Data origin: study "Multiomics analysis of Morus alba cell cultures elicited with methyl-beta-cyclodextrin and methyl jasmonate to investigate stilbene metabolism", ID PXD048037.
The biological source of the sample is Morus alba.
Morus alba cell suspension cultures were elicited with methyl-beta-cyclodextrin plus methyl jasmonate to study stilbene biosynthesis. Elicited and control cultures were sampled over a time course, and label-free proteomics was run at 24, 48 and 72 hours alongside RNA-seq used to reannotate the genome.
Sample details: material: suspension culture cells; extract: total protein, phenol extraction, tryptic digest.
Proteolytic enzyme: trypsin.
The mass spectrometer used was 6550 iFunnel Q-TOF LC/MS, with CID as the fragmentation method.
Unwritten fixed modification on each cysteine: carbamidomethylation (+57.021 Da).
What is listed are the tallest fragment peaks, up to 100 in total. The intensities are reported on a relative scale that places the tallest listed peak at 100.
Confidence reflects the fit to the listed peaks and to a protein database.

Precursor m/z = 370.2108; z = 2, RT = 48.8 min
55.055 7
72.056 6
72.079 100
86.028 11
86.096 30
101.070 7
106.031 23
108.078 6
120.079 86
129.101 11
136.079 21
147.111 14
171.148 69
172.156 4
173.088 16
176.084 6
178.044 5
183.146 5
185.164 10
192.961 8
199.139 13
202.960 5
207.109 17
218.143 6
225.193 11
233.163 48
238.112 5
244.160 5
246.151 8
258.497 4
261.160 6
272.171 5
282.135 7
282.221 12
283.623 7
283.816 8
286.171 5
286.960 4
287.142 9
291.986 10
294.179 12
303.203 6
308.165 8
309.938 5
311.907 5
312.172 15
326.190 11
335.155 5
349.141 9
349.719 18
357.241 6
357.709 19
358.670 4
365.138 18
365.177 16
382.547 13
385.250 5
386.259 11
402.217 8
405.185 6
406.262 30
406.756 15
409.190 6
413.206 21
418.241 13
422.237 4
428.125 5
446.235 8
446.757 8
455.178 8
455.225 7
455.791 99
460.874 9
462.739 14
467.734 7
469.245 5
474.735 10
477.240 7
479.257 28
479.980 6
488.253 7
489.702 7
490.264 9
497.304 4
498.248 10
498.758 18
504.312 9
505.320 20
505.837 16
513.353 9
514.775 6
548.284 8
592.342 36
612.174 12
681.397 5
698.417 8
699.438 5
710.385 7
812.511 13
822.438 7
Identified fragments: nothing assigned
Leading candidate: unassigned